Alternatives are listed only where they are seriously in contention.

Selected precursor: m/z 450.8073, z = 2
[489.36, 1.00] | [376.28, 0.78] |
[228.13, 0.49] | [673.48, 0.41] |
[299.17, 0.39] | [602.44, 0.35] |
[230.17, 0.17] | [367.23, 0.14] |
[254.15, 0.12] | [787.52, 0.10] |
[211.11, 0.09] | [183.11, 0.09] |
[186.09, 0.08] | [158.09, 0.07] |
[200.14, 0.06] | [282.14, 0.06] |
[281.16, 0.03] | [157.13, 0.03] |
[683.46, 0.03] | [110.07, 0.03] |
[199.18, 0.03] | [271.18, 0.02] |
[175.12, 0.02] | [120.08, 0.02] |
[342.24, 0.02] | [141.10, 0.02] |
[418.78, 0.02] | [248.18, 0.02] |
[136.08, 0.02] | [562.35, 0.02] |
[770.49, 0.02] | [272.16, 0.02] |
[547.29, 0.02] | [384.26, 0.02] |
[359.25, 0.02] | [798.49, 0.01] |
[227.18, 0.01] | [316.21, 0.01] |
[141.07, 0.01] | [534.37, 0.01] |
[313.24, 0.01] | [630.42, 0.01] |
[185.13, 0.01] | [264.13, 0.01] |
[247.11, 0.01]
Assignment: ALGGLLK(tmt) (confidence 45%); else ALGGILK(tmt) (confidence 45%)
Mass alone cannot separate the I and L versions.
Assignments, taking the likeliest candidate: a(2) = 157.13 | b(2) = 185.13 | int LL-CO = 199.18 | int LL = 227.18 | int LGG = 228.13 | tag ion = 230.17 | a(4) = 271.18 | b(4)-H2O = 281.16 | b(4) = 299.17 | y(1)-NH3 = 359.25 | y(1) = 376.28 | y(2) = 489.36 | y(3) = 602.44

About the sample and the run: Sample species: Felis catus. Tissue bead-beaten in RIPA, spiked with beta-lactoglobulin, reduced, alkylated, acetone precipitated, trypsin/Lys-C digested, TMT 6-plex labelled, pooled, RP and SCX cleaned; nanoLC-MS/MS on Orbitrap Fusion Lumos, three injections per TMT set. Protein digestion was performed with trypsin. Acquired on Orbitrap Fusion Lumos.